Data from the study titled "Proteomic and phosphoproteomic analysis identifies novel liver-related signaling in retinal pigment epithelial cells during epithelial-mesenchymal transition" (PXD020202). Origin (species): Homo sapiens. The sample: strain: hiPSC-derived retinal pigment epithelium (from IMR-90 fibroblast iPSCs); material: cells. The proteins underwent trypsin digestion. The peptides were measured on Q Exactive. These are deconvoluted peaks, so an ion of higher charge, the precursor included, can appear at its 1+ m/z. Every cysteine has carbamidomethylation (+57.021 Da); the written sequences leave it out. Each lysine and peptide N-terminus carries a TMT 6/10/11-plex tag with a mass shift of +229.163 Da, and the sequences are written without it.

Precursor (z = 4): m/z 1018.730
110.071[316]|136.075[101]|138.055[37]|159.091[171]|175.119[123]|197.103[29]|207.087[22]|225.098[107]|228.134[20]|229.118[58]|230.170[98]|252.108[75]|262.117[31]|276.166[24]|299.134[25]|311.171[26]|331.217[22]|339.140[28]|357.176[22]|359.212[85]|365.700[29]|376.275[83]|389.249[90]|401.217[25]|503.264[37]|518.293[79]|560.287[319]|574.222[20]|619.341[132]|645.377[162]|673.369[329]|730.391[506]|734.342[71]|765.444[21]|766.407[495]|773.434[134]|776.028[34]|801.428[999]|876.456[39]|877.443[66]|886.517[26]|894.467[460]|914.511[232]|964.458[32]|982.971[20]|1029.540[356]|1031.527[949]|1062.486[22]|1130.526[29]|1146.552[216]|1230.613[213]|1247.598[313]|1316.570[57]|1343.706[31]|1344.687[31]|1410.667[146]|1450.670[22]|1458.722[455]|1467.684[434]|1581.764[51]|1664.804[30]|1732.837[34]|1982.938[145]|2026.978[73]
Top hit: EGSGIGAIDSNLDWSHNFTNM(+15.99)LGYTDHQFTELTR, good; else EGSGIGAIDSNLDW(+15.99)SHNFTNMLGYTDHQFTELTR, speculative
Chemical formula: C174[13C]4H264N47[15N]O60S | Intensity explained: 93% | Cleavages seen: 24 of 33 | Source protein: Citrate synthase, mitochondrial (CS, O75390) | Position in protein: 223-256 | Species: Homo sapiens | Observed mass: 4070.891 Da | Stretches of unproven order: G2-S3, S10-N11, W14-N17, F18-L22
Assignments for the leading candidate:
110.071[316] <H immonium>|136.075[101] <Y immonium>|138.055[37] <?>|159.091[171] <W immonium>|175.119[123] <y1>|197.103[29] <SH-CO internal>|207.087[22] <SH-H2O internal>|225.098[107] <SH internal>|228.134[20] <NL internal>|229.118[58] <ID internal>|230.170[98] <tag ion>|252.108[75] <HN internal>|262.117[31] <NF internal>|276.166[24] <y2>|299.134[25] <?>|311.171[26] <?>|331.217[22] <a1>|339.140[28] <SHN internal>|357.176[22] <GAID internal>|359.212[85] <b1>|365.700[29] <?>|376.275[83] <?>|389.249[90] <y3>|401.217[25] <?>|503.264[37] <b3>|518.293[79] <y4>|560.287[319] <b4>|574.222[20] <?>|619.341[132] <y5>|645.377[162] <a5>|673.369[329] <b5>|730.391[506] <b6>|734.342[71] <y12++>|765.444[21] <?>|766.407[495] <y6>|773.434[134] <a7>|776.028[34] <?>|801.428[999] <b7>|876.456[39] <y7-H2O>|877.443[66] <y7-NH3>|886.517[26] <a8>|894.467[460] <y7>|914.511[232] <b8>|964.458[32] <?>|982.971[20] <b17-H2O++>|1029.540[356] <b9>|1031.527[949] <y8>|1062.486[22] <?>|1130.526[29] <?>|1146.552[216] <y9>|1230.613[213] <b11>|1247.598[313] <y10>|1316.570[57] <?>|1343.706[31] <b12>|1344.687[31] <?>|1410.667[146] <y11>|1450.670[22] <?>|1458.722[455] <b13>|1467.684[434] <y12>|1581.764[51] <?>|1664.804[30] <?>|1732.837[34] <?>|1982.938[145] <b17>|2026.978[73] <?>